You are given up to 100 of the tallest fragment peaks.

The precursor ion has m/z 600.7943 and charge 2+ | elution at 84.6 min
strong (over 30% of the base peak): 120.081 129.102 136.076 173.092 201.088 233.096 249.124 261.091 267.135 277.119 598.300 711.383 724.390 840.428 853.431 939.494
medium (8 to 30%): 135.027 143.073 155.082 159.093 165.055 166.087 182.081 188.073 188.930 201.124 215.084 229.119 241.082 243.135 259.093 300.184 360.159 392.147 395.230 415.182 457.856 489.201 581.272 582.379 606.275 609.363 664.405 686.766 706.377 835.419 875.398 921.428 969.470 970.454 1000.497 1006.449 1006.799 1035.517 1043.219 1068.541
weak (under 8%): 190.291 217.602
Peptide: AEFEDTLKTF
Confidence: very strong
Elemental formula: C55H81N11O19
Calculated monoisotopic mass: 1199.5710 Da
Share of listed intensity explained: 33%
Bond coverage: 7 of 9
Protein: LisH domain-containing protein ARMC9 (ARMC9, Q7Z3E5)
Position in protein: 22-31
Precursor neutral mass: 1199.574 Da
Order taken from the database: A1-E2, T6-L7
Interpreted peaks:
120.081 immonium F
166.087 y(1)+
173.092 a(2)+
201.088 b(2)+
249.124 y(2)-H2O+
267.135 y(2)+
392.147 internal FED
395.230 y(3)+
609.363 y(5)+
706.377 y(6)-H2O+
724.390 y(6)+
835.419 y(7)-H2O+
853.431 y(7)+
1000.497 y(8)+

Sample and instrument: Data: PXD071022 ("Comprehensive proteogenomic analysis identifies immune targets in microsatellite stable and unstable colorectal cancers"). This one is from Homo sapiens. Sample details: material: primary tumor tissue (colon); clinical group: colorectal signet ring cell carcinoma; extract: HLA class I peptides (W6/32 immunoprecipitation). Sample preparation did not include digestion with a protease. Spectra from Orbitrap Ascend.